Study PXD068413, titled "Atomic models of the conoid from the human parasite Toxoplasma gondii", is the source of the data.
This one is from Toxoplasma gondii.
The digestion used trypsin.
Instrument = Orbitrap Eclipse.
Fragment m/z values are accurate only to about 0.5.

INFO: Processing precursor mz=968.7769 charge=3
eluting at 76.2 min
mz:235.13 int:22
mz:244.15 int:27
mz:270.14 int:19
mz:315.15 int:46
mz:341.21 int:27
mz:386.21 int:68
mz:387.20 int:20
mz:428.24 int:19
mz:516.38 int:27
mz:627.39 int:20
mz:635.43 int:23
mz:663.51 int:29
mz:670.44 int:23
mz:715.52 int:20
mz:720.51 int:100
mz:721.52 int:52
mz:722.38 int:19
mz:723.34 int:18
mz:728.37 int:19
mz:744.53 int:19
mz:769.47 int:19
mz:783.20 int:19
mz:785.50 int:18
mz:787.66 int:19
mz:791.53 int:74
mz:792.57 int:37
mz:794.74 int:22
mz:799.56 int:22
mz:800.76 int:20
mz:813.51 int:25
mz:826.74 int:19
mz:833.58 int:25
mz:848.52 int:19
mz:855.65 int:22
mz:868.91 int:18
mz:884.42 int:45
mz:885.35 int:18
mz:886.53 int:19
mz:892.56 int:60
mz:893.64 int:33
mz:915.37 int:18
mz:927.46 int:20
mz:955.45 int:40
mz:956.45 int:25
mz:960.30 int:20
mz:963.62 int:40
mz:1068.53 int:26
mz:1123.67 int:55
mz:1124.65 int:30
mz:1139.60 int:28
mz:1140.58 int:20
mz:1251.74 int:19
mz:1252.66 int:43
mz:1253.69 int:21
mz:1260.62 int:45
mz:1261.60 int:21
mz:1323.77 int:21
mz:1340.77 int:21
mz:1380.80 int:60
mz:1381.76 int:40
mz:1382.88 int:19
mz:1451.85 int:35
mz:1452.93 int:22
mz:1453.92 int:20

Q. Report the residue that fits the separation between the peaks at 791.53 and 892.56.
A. Taking the difference yields 101.03, in agreement with threonine (T), residue mass 101.05.

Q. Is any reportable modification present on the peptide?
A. Yes (carbamidomethylation on C22).

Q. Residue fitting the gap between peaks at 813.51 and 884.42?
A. The peaks are 70.91 apart, matching alanine (A) with residue mass 71.04.

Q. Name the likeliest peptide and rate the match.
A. GDAAAPGASDAQGEAALAGAEC[+57.0215]ATAGFNGGLR
Assignment confidence: almost certain

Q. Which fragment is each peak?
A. 244.15 is b3, 315.15 is b4, 386.21 is b5, 387.20 is b5 13C, 516.38 is y5, 663.51 is y6, 670.44 is a9, 720.51 is y7, 721.52 is y7 13C, 783.20 is y16++, 791.53 is y8, 792.57 is y8 13C, 813.51 is b10, 884.42 is b11, 885.35 is b11 13C, 892.56 is y9, 893.64 is y9 13C, 963.62 is y10, 1123.67 is y11, 1124.65 is y11 13C, 1252.66 is y12, 1253.69 is y12 13C, 1323.77 is y13, 1340.77 is b16, 1380.80 is y14, 1381.76 is y14 13C, 1451.85 is y15, 1452.93 is y15 13C